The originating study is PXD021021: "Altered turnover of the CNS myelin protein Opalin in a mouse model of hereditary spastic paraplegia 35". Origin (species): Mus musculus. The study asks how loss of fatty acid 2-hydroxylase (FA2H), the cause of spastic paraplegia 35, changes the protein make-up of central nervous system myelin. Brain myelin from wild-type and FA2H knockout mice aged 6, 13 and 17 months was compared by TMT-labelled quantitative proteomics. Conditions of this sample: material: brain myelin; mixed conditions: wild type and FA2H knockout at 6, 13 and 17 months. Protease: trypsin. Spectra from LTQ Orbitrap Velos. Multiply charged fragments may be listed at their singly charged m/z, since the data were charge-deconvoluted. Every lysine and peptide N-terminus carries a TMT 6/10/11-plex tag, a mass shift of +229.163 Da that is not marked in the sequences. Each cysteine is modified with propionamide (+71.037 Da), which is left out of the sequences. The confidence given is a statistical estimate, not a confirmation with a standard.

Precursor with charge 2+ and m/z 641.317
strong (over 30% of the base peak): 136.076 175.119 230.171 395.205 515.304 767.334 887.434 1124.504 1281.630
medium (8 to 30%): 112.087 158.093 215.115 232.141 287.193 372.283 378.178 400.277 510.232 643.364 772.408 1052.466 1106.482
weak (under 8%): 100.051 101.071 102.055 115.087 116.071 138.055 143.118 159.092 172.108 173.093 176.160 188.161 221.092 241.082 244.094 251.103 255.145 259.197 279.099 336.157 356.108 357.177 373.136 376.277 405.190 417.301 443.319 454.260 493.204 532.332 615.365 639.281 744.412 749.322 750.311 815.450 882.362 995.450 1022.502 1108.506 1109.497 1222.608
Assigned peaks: [(175.12, "y1"), (232.14, "y2"), (395.21, "y3"), (510.23, "y4"), (639.28, "y5"), (767.33, "y6"), (882.36, "y7"), (995.45, "y8"), (287.19, "b1"), (400.28, "b2"), (515.30, "b3"), (643.36, "b4"), (772.41, "b5"), (887.43, "b6"), (158.09, "y1-NH3"), (215.12, "y2-NH3"), (378.18, "y3-NH3"), (493.20, "y4-NH3"), (749.32, "y6-H2O"), (750.31, "y6-NH3"), (259.20, "a1"), (372.28, "a2"), (615.37, "a4"), (744.41, "a5"), (1281.63, "p"), (221.09, "int YG"), (244.09, "int DQ"), (251.10, "int DY-CO"), (279.10, "int DY"), (357.18, "int LDQ"), (373.14, "int DQE"), (101.07, "imm(Q)"), (102.06, "imm(E)"), (112.09, "imm(R-NH3)"), (136.08, "imm(Y)"), (230.17, "intact tag")]
Candidates: {"GLDQEDYGR": "99%"}
Mods: only the fixed ones | Share of listed intensity explained: 74% | Observed mass: 1280.619 Da | Residues whose order the peaks leave open: none